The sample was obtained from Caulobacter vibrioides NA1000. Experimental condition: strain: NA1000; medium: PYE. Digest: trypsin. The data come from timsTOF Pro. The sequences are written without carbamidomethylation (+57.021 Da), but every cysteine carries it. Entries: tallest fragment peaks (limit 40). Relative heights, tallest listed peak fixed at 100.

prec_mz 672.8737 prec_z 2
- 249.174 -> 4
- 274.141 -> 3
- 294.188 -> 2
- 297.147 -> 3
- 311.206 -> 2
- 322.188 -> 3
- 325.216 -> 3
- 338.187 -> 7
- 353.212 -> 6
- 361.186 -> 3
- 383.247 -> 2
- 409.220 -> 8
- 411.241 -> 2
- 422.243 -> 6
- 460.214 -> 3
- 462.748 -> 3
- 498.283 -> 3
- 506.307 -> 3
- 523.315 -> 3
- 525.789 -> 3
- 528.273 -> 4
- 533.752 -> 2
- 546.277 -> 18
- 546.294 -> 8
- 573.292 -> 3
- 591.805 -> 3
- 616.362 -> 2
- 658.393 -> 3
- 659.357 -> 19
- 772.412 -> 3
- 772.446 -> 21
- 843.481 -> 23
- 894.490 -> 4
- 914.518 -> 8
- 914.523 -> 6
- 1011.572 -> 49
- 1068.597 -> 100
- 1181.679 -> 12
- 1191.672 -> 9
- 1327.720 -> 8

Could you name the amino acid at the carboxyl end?
That is arginine (R).

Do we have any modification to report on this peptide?
None.

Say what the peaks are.
y2+	338.187
y3+	409.220
y4+	546.277
y5+	659.357
y6+	772.446
y7+	843.481
y7++	422.243
y8+	914.523
y9+	1011.572
y10+	1068.597
y11+	1181.679
LHA internal	322.188

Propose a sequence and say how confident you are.
- YLGPAALLHAYR [99%]

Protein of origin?
Succinate dehydrogenase iron-sulfur subunit (CCNA_03641, A0A0H3CC40), residues 191 to 202.

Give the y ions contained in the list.
y2, y3, y4, y5, y6, y7, y8, y9, y10 and y11.

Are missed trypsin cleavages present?
The peptide contains none.

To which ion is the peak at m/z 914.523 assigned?
The ion observed at m/z 914.523 is y8+. It represents the last 8 residues (AALLHAYR), charge 1+.